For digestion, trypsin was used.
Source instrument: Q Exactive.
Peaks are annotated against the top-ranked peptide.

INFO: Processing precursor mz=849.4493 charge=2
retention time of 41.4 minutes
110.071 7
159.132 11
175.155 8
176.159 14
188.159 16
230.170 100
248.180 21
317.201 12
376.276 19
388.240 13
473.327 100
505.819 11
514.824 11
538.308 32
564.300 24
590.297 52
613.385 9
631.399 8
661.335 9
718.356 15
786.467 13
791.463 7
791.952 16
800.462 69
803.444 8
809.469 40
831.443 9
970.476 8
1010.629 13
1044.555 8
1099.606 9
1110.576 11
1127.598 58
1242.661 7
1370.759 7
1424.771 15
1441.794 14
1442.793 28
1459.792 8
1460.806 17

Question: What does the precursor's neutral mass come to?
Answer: With 1.00728 as the proton mass, (m/z − 1.00728) × 2 = 1696.884 Da.

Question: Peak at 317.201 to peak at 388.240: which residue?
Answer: A residue mass of 71.037, that of alanine (A), matches the observed gap of 71.039.

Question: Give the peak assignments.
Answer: 230.170 (whole tag); 317.201 (b1); 376.276 (y1); 388.240 (b2); 473.327 (y2); 505.819 (y8-H3PO4++); 564.300 (b10-H3PO4++); 590.297 (b4); 613.385 (y4-H3PO4); 661.335 (b5); 718.356 (b6); 800.462 (prec-H3PO4++); 803.444 (a7); 831.443 (b7); 1010.629 (y8-H3PO4); 1044.555 (b9); 1127.598 (b10-H3PO4)

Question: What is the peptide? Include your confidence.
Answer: [TMT6plex]-SASDAGIRGT[Phospho]PK[TMT6plex] (very high)

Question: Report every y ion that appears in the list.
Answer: y1 and y2.

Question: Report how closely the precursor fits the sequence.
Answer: That is an error of -4.4 ppm, since the calculated m/z is 849.4530.